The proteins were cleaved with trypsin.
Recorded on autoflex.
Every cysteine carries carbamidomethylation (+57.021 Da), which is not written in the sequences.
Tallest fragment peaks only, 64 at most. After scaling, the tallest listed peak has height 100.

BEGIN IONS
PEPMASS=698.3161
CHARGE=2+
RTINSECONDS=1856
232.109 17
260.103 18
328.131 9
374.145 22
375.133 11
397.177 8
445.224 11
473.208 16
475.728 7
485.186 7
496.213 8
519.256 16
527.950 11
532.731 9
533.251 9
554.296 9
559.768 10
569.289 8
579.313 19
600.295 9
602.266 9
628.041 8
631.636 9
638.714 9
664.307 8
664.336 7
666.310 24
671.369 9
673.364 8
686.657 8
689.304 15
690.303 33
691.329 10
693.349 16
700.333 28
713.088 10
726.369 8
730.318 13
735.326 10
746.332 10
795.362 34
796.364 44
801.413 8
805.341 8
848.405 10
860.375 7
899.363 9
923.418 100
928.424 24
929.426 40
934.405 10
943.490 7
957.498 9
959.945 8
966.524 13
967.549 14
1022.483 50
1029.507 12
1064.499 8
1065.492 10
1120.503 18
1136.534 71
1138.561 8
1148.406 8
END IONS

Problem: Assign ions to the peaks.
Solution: {"y4": 519.256, "y5": 666.310, "y6": 795.362, "y7": 923.418, "y8": 1022.483, "y9": 1136.534, "b2": 260.103, "b3": 374.145, "b6": 730.318, "y9-18^2": 559.768, "b7-17": 860.375, "a2": 232.109, "precursor-18^2": 689.304}

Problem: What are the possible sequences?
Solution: CVNVQEFEQSR (confident)

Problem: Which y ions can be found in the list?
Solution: y4, y5, y6, y7, y8 and y9.